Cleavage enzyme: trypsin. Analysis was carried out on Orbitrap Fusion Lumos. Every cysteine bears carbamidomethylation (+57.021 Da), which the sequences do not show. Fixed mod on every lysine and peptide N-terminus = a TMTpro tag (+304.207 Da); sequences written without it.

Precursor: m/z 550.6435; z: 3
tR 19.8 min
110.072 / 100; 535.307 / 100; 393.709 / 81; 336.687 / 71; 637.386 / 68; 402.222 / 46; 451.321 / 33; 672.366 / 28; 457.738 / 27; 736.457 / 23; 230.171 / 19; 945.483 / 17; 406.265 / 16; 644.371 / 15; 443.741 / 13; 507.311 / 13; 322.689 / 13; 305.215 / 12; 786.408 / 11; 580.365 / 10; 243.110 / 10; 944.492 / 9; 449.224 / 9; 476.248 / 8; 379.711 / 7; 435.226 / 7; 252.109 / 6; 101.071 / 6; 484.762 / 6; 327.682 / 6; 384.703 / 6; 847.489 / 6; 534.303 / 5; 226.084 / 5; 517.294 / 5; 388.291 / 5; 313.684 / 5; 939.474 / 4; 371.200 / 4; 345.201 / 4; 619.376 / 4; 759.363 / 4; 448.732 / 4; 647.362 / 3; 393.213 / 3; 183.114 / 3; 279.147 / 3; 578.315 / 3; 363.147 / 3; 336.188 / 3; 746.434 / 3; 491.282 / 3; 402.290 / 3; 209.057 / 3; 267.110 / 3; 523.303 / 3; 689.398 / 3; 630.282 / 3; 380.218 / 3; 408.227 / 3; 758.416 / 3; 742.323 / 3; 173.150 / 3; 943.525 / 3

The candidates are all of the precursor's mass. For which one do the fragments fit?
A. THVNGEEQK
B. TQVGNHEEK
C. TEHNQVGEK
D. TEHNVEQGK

C. Matched b and y ion counts: 2 for A, 3 for B, 11 for C and 7 for D.

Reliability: almost certain
Matched peaks: imm Q at 101.071 | imm H at 110.072 | int(NQ) at 243.110 | int(HN) at 252.109 | int(EH) at 267.110 | cleaved tag at 305.215 | b3-H2O^2 at 327.682 | b3^2 at 336.687 | b4-H2O^2 at 384.703 | b4^2 at 393.709 | b1 at 406.265 | b5-H2O^2 at 448.732 | b5-NH3^2 at 449.224 | y1 at 451.321 | b5^2 at 457.738 | a2 at 507.311 | b2-H2O at 517.294 | b2 at 535.307 | y2 at 580.365 | y3-H2O at 619.376 | y3 at 637.386 | a3 at 644.371 | b3 at 672.366 | y4 at 736.457 | a4 at 758.416 | b4 at 786.408 | y5-NH3 at 847.489